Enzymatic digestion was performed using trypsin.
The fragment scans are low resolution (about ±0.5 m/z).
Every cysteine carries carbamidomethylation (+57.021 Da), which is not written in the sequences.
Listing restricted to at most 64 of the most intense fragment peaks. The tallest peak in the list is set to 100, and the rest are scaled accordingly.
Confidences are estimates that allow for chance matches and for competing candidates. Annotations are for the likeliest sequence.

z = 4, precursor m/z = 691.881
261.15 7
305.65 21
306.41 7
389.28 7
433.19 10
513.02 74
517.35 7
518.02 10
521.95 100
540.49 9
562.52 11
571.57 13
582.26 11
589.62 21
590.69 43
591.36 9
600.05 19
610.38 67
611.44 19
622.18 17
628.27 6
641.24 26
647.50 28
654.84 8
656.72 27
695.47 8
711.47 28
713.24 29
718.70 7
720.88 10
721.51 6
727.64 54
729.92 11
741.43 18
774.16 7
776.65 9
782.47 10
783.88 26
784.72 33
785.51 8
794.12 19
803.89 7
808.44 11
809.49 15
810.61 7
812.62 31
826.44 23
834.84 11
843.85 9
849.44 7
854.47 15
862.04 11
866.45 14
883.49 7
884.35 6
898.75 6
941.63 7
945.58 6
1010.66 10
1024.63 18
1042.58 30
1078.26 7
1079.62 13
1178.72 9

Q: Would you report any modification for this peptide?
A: Nope.

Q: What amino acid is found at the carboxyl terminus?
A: Arginine, symbol R.

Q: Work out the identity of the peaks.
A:
305.65 y6^2
521.95 y10^2
540.49 b10^2
571.57 y11^2
582.26 b5-18
600.05 y12^2
610.38 y6
611.44 y6 M+1
647.50 y13-18^2
656.72 y13^2
711.47 y7
713.24 b6
720.88 y14-18^2
727.64 b13^2
729.92 y14^2
782.47 y8
783.88 b14^2
794.12 y15^2
808.44 b7-18
809.49 b7-17
810.61 b7-17 M+1
812.62 b15^2
826.44 b7
843.85 y16^2
862.04 b16^2
866.45 b8-17
883.49 b8
941.63 y18^2
945.58 y9
1024.63 y10-18
1042.58 y10
1078.26 b20^2
1079.62 b10
1178.72 b11

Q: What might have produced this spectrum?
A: ELNNEILGPVVQFLGVPYATPPLGAR (prob. 99%)

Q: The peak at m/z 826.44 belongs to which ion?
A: Peak at m/z 826.44, assigned b7: the first 7 residues (ELNNEIL), charge 1+.

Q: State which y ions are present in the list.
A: y6, y7, y8, y9, y10, y11, y12, y13, y14, y15, y16 and y18.

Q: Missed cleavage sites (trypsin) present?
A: Missed cleavages: none.

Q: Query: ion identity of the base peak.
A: The peak at m/z 521.95 belongs to y10^2, i.e. the last 10 residues (PYATPPLGAR), charge 2+.